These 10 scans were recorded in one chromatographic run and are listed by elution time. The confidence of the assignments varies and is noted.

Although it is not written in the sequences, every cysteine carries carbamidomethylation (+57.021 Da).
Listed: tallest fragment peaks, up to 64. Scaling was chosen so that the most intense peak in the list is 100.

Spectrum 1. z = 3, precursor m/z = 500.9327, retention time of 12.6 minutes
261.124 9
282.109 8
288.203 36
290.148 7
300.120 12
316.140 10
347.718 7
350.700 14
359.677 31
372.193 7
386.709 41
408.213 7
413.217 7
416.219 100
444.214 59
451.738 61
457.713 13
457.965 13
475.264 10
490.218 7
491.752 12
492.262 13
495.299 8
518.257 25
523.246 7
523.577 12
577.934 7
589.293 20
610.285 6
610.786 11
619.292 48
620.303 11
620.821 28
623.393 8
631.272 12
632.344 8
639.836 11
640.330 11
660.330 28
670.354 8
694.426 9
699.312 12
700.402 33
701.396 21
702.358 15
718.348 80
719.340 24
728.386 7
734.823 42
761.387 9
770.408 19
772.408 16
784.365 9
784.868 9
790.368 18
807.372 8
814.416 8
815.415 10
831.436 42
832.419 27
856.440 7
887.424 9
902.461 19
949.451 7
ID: AKPAAIAAM(ox)AAGEQGK (fairly high, 90%)
Chemical formula: C63H109N19O21S
What each peak is:
518.257 → y5
589.293 → y6
660.330 → y7
807.372 → y8
949.451 → y10
623.393 → b7
694.426 → b8
347.718 → b8²⁺
492.262 → b11²⁺
444.214 → y4-NH3
523.246 → y11-NH3²⁺
640.330 → b14-H2O²⁺

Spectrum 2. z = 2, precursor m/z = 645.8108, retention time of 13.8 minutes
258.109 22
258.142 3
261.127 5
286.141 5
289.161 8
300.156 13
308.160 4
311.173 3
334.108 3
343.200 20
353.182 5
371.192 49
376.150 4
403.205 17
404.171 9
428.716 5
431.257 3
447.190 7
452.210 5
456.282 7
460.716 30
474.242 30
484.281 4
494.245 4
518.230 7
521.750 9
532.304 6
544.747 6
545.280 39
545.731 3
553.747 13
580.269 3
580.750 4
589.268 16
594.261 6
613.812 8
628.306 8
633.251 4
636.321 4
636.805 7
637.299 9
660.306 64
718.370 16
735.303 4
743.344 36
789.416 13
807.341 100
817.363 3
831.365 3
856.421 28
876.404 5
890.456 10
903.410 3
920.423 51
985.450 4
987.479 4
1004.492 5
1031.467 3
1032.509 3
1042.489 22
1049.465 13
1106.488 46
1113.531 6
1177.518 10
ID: LAGEIM(ox)DAANNR (high, 99%)
Chemical formula: C51H87N17O20S
What each peak is:
289.161 → y2
403.205 → y3
474.242 → y4
545.280 → y5
660.306 → y6
807.341 → y7
404.171 → y7²⁺
920.423 → y8
460.716 → y8²⁺
1049.465 → y9
1106.488 → y10
553.747 → y10²⁺
1177.518 → y11
589.268 → y11²⁺
371.192 → b4
484.281 → b5
743.344 → y7-CH4SO
856.421 → y8-CH4SO
428.716 → y8-CH4SO²⁺
1031.467 → y9-H2O
1042.489 → y10-CH4SO
521.750 → y10-CH4SO²⁺
544.747 → y10-H2O²⁺
1113.531 → y11-CH4SO
580.750 → y11-NH3²⁺
353.182 → b4-H2O
343.200 → a4
456.282 → a5
613.812 → precursor-CH4SO²⁺
636.805 → precursor-H2O²⁺
637.299 → precursor-NH3²⁺
258.109 → int(AGE)
261.127 → int(IM(ox))
300.156 → int(GEI)
334.108 → int(M(ox)DA)
376.150 → int(IM(ox)D)
447.190 → int(GEIM(ox))

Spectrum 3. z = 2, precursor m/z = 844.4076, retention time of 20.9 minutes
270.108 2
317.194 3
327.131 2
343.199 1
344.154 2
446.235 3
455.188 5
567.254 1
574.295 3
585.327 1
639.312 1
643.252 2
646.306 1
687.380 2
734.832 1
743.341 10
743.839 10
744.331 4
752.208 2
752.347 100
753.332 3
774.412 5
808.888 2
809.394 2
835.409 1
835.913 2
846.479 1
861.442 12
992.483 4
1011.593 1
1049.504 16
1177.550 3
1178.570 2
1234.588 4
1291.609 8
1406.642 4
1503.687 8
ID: ALPDGGQGMSSLQEAAR (high, 99%)
Chemical formula: C68H114N22O26S
What each peak is:
317.194 → y3
446.235 → y4
574.295 → y5
687.380 → y6
774.412 → y7
861.442 → y8
992.483 → y9
1049.504 → y10
1177.550 → y11
1234.588 → y12
1291.609 → y13
646.306 → y13²⁺
1406.642 → y14
1503.687 → y15
752.347 → y15²⁺
808.888 → y16²⁺
639.312 → b7
743.341 → y15-H2O²⁺
743.839 → y15-NH3²⁺
835.409 → precursor-H2O²⁺
270.108 → int(PDG)
327.131 → int(PDGG)
455.188 → int(PDGGQ)
809.394 → y16²⁺+i
835.913 → precursor-H2O²⁺+i

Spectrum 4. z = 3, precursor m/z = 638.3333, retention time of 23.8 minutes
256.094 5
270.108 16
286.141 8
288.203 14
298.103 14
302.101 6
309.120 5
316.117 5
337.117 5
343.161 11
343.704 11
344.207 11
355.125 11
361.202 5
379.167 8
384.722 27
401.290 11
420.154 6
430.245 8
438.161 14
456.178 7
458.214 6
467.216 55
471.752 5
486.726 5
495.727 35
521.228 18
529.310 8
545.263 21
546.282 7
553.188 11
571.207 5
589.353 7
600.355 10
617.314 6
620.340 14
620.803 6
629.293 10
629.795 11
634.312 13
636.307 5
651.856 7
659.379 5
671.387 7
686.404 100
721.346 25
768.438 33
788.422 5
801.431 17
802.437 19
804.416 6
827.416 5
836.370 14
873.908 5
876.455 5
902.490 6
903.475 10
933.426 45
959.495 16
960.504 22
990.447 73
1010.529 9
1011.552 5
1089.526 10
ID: SSVSQFPAVGGGAPAAVSPAR (fairly high, 90%)
Chemical formula: C83H133N25O27
What each peak is:
430.245 → y4
529.310 → y5
600.355 → y6
671.387 → y7
768.438 → y8
384.722 → y8²⁺
1010.529 → y12
636.307 → b6
903.475 → b9
343.161 → b4-H2O
Likely co-fragmented peptide: GEVGPDSLCWR, 2+, precursor 638.29. Ions: b3 286.141, y2 361.202, y3 521.228, y4 634.312, y5 721.346, y7 933.426, y8 990.447, y9 1089.526

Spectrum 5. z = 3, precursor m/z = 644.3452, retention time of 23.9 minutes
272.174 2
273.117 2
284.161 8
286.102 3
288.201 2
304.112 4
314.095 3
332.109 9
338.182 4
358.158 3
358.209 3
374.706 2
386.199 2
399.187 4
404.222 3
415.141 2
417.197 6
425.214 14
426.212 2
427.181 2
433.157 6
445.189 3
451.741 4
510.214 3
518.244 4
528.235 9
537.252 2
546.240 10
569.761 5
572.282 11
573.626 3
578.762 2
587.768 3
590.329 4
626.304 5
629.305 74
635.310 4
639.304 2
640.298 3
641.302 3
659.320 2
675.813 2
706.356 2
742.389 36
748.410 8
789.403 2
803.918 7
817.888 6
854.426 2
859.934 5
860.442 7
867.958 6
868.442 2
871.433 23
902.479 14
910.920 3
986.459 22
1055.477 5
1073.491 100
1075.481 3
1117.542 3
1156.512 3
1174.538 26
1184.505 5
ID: LVAALLAHGEALCHTAAGR (low, 60%)
What each peak is:
640.298 → y12²⁺
675.813 → y13²⁺
859.934 → y17²⁺
573.626 → y17³⁺
860.442 → y17²⁺+i
Likely co-fragmented peptide: LTSDELGFSYR, 2+, precursor 644.31. Ions: y2 338.182, b4 417.197, y3 425.214, b5 546.240, y4 572.282, y5 629.305, y6 742.389, y7 871.433, y8 986.459, y9 1073.491, y10 1174.538

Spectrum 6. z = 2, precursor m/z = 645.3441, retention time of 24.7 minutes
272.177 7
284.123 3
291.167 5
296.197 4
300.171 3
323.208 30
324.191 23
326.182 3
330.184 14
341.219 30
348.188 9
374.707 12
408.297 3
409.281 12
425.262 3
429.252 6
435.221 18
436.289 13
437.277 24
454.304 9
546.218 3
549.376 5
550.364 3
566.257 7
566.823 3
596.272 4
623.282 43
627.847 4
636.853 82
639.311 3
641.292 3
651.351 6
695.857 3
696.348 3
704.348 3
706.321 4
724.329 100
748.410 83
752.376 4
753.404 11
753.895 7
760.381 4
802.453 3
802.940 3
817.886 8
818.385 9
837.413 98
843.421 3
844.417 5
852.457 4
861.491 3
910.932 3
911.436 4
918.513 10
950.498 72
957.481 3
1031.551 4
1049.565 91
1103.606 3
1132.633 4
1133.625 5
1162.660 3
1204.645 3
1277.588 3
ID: (pyro)-QIVIITGM(ox)SGSGK (fairly high, 90%)
Chemical formula: C55H96N14O19S
What each peak is:
291.167 → y3
348.188 → y4
435.221 → y5
324.191 → b3
437.277 → b4
550.364 → b5
296.197 → a3
409.281 → a4
Likely co-fragmented peptide: VMVVVSDTGQGIPPEHLR, 3+, precursor 645.34. Ions: b3 330.184, y3 425.262, b4 429.252, y6 748.410, y7 861.491, y8 918.513, y11 1204.645

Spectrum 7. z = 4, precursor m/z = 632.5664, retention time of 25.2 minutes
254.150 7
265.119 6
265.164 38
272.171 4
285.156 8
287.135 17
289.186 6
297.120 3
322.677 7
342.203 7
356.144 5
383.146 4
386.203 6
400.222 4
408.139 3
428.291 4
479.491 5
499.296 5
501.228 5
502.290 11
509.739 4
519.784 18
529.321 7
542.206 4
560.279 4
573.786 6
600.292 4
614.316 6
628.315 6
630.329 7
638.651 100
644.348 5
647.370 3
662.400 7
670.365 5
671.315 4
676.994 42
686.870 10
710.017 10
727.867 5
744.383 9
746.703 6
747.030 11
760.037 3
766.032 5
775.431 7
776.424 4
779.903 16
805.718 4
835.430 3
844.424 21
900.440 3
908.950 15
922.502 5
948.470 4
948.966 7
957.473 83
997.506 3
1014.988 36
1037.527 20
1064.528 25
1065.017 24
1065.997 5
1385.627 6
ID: LTGQVDPEEADLLKQMDDTRPR (high, 99%)
Chemical formula: C105H175N31O39S
What each peak is:
272.171 → y2
529.321 → y4
265.164 → y4²⁺
644.348 → y5
322.677 → y5²⁺
509.739 → y8²⁺
573.786 → y9²⁺
630.329 → y10²⁺
686.870 → y11²⁺
744.383 → y12²⁺
779.903 → y13²⁺
844.424 → y14²⁺
908.950 → y15²⁺
957.473 → y16²⁺
638.651 → y16³⁺
1014.988 → y17²⁺
676.994 → y17³⁺
1064.528 → y18²⁺
710.017 → y18³⁺
400.222 → b4
614.316 → b6
501.228 → y8-NH3²⁺
900.440 → y15-NH3²⁺
948.470 → y16-H2O²⁺
948.966 → y16-NH3²⁺
254.150 → b3-H2O
628.315 → precursor-NH3⁴⁺
285.156 → int(GQV)
287.135 → int(TGQ)
342.203 → int(DLL)
356.144 → int(PEE)
386.203 → int(TGQV)
542.206 → int(PEEAD)

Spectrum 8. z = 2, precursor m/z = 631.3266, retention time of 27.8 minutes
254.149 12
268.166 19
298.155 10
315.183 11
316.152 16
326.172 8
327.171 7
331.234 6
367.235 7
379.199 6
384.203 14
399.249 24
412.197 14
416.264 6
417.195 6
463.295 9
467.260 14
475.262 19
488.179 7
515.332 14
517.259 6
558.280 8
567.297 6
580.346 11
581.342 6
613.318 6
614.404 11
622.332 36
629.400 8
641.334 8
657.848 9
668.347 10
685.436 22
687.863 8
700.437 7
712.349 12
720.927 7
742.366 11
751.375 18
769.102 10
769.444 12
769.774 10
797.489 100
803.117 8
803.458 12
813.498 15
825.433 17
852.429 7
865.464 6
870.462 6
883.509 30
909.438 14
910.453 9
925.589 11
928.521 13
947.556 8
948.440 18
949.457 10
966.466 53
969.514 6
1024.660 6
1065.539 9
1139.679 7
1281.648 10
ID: EGFDGAAVVGALR (fairly high, 90%)
Chemical formula: C55H88N16O18
What each peak is:
416.264 → y4
515.332 → y5
614.404 → y6
685.436 → y7
813.498 → y9
928.521 → y10
488.179 → b5-H2O
622.332 → precursor-H2O²⁺
Likely co-fragmented peptide: LTGPAWKPEVTSLDVKPAVAQIAK, 4+, precursor 630.61. Ions: y3 331.234, y6 629.400, y7 700.437, y8 797.489, y9 925.589, y10 1024.660, y11 1139.679

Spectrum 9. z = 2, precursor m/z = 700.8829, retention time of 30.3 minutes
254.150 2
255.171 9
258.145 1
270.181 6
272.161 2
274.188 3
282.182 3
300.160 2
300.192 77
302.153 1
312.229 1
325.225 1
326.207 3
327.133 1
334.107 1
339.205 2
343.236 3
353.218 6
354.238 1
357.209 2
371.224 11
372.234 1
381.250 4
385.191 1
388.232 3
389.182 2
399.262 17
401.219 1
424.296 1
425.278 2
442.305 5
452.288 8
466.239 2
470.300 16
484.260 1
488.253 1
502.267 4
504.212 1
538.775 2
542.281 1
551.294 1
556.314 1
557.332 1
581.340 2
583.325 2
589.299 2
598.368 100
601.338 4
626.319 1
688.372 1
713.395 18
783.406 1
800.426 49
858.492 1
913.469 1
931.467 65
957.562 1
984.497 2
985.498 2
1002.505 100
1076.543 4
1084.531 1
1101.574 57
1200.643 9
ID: SLVVAMSDPLNVR (high, 99%)
Chemical formula: C60H105N17O19S
What each peak is:
274.188 → y2
388.232 → y3
598.368 → y5
713.395 → y6
800.426 → y7
931.467 → y8
466.239 → y8²⁺
1002.505 → y9
1101.574 → y10
551.294 → y10²⁺
1200.643 → y11
300.192 → b3
399.262 → b4
470.300 → b5
601.338 → b6
688.372 → b7
581.340 → y5-NH3
783.406 → y7-NH3
984.497 → y9-H2O
542.281 → y10-H2O²⁺
282.182 → b3-H2O
381.250 → b4-H2O
452.288 → b5-H2O
583.325 → b6-H2O
442.305 → a5
270.181 → int(VVA)
302.153 → int(VAM)
312.229 → int(LVV)
334.107 → int(MSD)
401.219 → int(VVAM)

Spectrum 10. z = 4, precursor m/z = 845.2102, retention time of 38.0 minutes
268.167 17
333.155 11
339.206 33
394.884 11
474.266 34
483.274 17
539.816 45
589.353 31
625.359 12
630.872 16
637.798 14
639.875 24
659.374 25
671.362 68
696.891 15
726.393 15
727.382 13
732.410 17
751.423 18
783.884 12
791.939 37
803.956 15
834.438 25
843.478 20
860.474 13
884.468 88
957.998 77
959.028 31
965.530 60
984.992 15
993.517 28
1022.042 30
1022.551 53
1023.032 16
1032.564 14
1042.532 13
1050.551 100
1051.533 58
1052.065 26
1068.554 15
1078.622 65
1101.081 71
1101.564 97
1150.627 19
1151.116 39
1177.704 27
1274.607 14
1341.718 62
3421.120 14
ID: APVAPSEVTLLVTGGAFGQLQPSEGKGGAAELLGR (medium, 80%); PAVAPSEVTLLVTGGAFGQLQPSEGKGGAAELLGR (very low, 10%)
What each peak is, assuming the first:
843.478 → y9
1341.718 → y14
671.362 → y14²⁺
791.939 → y16²⁺
884.468 → y18²⁺
957.998 → y19²⁺
993.517 → y20²⁺
1022.042 → y21²⁺
1050.551 → y22²⁺
1101.081 → y23²⁺
1150.627 → y24²⁺
268.167 → b3
339.206 → b4
965.530 → b10
1078.622 → b11
1177.704 → b12
726.393 → y15-H2O²⁺
984.992 → y20-NH3²⁺
834.438 → b9-H2O
333.155 → int(FGQ)
1022.551 → y21²⁺+i

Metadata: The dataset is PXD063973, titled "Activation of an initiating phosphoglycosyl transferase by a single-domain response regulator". The sample is from Myxococcus xanthus DK 1622. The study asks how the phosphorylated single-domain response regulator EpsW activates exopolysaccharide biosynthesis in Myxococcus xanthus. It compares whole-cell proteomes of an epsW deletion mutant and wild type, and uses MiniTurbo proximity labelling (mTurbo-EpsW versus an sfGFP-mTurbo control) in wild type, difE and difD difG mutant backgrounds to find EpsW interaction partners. Sample conditions: strain: DK1622 background; material: cells. Proteolytic enzyme: trypsin. Instrument: Orbitrap Exploris 480; fragmentation: HCD.